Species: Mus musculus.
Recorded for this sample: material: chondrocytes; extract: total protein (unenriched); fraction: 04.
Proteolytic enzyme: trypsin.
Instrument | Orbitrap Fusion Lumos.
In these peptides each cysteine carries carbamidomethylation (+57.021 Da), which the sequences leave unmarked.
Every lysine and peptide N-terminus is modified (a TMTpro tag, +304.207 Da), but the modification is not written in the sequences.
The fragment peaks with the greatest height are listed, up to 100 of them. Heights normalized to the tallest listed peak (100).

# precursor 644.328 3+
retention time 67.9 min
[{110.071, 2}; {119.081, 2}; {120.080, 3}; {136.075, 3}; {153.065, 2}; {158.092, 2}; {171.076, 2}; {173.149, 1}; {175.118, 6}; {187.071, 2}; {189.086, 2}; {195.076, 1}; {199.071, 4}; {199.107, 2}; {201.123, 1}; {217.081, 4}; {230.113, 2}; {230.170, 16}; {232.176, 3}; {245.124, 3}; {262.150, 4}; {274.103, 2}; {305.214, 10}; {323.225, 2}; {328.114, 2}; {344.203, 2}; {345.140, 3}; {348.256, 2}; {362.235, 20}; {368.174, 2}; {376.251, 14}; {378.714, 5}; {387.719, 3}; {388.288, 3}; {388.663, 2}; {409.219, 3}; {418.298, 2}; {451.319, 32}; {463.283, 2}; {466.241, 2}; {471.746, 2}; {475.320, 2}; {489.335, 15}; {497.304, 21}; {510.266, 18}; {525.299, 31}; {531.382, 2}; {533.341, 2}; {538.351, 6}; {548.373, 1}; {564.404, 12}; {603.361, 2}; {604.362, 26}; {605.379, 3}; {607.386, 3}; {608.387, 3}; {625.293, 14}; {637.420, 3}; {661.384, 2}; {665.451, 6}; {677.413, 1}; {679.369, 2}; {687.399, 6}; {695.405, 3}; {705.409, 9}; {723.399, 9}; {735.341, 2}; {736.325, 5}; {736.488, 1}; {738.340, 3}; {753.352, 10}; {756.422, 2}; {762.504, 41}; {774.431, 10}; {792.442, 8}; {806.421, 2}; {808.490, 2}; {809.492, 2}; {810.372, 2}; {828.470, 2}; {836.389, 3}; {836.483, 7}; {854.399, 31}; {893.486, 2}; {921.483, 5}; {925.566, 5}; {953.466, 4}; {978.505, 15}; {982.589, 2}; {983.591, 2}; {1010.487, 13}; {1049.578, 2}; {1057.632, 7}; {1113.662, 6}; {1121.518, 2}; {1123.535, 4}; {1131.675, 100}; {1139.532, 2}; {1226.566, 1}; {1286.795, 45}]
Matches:
1. ALDTSEGVTQDTFSR | 99%
Monoisotopic mass: 1929.9604 Da; Explained intensity: 35%; Protein's organism: Mus musculus; Measured neutral mass: 1929.962 Da; Residues whose order the peaks leave open: none
Ion assignments:
y7	854.399
b3	604.362
y4	510.266
b7	978.505
b2	489.335
b1	376.251
y5	625.293
y9	1010.487
b5-H2O	774.431
y6	753.352
whole tag	305.214
b4	705.409
b5	792.442
y1	175.118
b4-H2O	687.399
y6-NH3	736.325
b6	921.483
y2	262.150
y8	953.466
F immonium	120.080
y3	409.219
y7-H2O	836.389
y2-NH3	245.124
internal TQD	345.140
y10	1139.532
y6-H2O++	368.174
y6-H2O	735.341
a1	348.256
internal SEG	274.103
y10-H2O	1121.518
a6	893.486
y1-NH3	158.092
y11	1226.566
a4	677.413